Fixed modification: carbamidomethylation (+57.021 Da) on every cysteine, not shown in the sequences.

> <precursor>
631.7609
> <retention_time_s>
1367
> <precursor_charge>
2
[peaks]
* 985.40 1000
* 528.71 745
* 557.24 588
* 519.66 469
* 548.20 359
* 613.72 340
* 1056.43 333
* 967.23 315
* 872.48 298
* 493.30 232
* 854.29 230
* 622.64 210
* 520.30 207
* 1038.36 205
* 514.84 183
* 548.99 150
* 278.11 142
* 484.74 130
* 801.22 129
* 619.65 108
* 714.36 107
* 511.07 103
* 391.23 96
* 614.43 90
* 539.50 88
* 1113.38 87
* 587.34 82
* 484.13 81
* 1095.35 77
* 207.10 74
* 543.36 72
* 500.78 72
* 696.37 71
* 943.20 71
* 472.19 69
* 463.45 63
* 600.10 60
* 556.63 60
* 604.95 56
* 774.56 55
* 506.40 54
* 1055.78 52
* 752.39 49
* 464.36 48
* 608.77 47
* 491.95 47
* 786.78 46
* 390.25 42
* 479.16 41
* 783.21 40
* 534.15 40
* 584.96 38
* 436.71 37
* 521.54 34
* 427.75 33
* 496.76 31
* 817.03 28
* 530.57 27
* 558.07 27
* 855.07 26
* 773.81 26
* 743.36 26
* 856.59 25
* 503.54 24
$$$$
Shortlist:
#1 EDM[Oxidation]HNASALAGM - 0.99
Theoretical neutral mass: 1261.5067 Da | Bond coverage: 6 of 11 | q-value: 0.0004 | Protein match: Iron-containing alcohol dehydrogenase (FXB42_01820, A0A5D0WWM4) | Taxon: Acetobacterium wieringae | Neutral mass: 1261.507 Da | Residues the ladder does not order: E1-A6
Peak annotations: 985.40 = b9; 528.71 = b10 2+; 557.24 = b11 2+; 1056.43 = b10; 872.48 = b8; 493.30 = b9 2+; 854.29 = b8-H2O or y9-NH3; 622.64 = p-H2O 2+; 1038.36 = b10-H2O; 278.11 = y3; 801.22 = b7; 714.36 = b6; 511.07 = b4-H2O; 391.23 = y4; 1113.38 = b11; 1095.35 = b11-H2O; 207.10 = y2; 696.37 = b6-H2O; 783.21 = b7-H2O

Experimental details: Organisms in this study: Acetobacterium wieringae and Anaerotignum neopropionicum DSM 3847. Sample conditions: strain: Acetobacterium wieringae strain JM + Anaerotignum neopropionicum DSM 3847; material: cell pellet; treatment: carbon monoxide with 20 mM acetate; medium: basal medium with 1 mM formate, 0.1 g/L yeast extract, 20 mM acetate, CO/N2/CO2 (50:30:20) headspace; time: day 15; extract: SDS lysate, in-gel trypsin digest; fraction: gel slice 2. Proteolysis was carried out with trypsin. The measurements used LTQ Orbitrap as the mass spectrometer and CID for fragmentation. Low-resolution MS/MS; allow 0.5 m/z on fragment masses.